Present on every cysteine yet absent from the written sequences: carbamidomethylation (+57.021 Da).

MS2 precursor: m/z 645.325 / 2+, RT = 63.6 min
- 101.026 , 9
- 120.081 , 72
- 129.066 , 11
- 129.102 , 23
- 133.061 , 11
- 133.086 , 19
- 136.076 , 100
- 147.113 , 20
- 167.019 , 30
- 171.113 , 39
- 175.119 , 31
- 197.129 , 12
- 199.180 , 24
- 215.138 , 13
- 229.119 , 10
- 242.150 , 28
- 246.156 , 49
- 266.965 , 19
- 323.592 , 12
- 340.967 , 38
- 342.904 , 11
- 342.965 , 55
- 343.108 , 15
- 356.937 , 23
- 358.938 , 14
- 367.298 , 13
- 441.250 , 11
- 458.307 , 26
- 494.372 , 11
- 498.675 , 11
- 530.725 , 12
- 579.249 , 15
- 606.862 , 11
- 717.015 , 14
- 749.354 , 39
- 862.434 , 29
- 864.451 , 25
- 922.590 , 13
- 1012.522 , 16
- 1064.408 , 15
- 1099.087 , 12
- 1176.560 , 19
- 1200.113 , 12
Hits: {"LGAADLGIW(+31.99)DAR": "90%"}
Formula: C56H88N16O19
Intensity explained: 25%
Fragment assignments:
- 101.026 , 9 = ?
- 120.081 , 72 = ?
- 129.066 , 11 = ?
- 129.102 , 23 = ?
- 133.061 , 11 = ?
- 133.086 , 19 = ?
- 136.076 , 100 = ?
- 147.113 , 20 = ?
- 167.019 , 30 = ?
- 171.113 , 39 = b2
- 175.119 , 31 = y1
- 197.129 , 12 = ?
- 199.180 , 24 = ?
- 215.138 , 13 = ?
- 229.119 , 10 = ?
- 242.150 , 28 = b3
- 246.156 , 49 = y2
- 266.965 , 19 = ?
- 323.592 , 12 = ?
- 340.967 , 38 = ?
- 342.904 , 11 = ?
- 342.965 , 55 = ?
- 343.108 , 15 = ?
- 356.937 , 23 = ?
- 358.938 , 14 = ?
- 367.298 , 13 = ?
- 441.250 , 11 = ?
- 458.307 , 26 = ?
- 494.372 , 11 = ?
- 498.675 , 11 = ?
- 530.725 , 12 = ?
- 579.249 , 15 = y4
- 606.862 , 11 = ?
- 717.015 , 14 = ?
- 749.354 , 39 = y6
- 862.434 , 29 = y7
- 864.451 , 25 = ?
- 922.590 , 13 = ?
- 1012.522 , 16 = ?
- 1064.408 , 15 = ?
- 1099.087 , 12 = ?
- 1176.560 , 19 = y11
- 1200.113 , 12 = ?

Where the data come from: enzyme=trypsin. Instrument: Q Exactive (fragmentation by HCD).